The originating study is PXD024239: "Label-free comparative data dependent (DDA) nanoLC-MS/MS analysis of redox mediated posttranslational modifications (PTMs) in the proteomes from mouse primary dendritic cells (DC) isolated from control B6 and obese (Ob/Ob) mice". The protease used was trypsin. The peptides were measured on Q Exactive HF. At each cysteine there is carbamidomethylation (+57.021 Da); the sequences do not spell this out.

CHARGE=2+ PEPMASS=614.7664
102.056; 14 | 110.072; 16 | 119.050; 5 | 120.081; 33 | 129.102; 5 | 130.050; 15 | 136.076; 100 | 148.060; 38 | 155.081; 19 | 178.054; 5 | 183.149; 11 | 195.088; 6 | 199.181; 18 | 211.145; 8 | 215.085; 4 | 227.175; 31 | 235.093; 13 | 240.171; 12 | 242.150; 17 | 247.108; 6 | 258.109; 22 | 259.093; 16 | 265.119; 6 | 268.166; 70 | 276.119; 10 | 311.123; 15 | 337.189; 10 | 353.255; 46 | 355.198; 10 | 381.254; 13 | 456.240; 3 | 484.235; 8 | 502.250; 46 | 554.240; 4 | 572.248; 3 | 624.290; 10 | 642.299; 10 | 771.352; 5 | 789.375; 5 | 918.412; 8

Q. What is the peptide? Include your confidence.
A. FAQHGTFEYE [99%]

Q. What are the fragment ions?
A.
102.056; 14 imm(E) | 110.072; 16 imm(H) | 119.050; 5 ? | 120.081; 33 imm(F) | 129.102; 5 ? | 130.050; 15 y1-H2O | 136.076; 100 imm(Y) | 148.060; 38 y1 | 155.081; 19 ? | 178.054; 5 ? | 183.149; 11 ? | 195.088; 6 ? | 199.181; 18 ? | 211.145; 8 ? | 215.085; 4 ? | 227.175; 31 ? | 235.093; 13 ? | 240.171; 12 ? | 242.150; 17 ? | 247.108; 6 ? | 258.109; 22 ? | 259.093; 16 ? | 265.119; 6 ? | 268.166; 70 ? | 276.119; 10 ? | 311.123; 15 y2 | 337.189; 10 ? | 353.255; 46 ? | 355.198; 10 ? | 381.254; 13 ? | 456.240; 3 ? | 484.235; 8 b4 | 502.250; 46 ? | 554.240; 4 ? | 572.248; 3 ? | 624.290; 10 b6-H2O | 642.299; 10 b6 | 771.352; 5 b7-H2O | 789.375; 5 b7 | 918.412; 8 b8

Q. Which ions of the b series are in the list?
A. b4, b6, b7 and b8.

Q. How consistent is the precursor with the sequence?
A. Since the calculated m/z is 614.7671, the error works out to -1.1 ppm.

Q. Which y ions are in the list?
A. y1 and y2.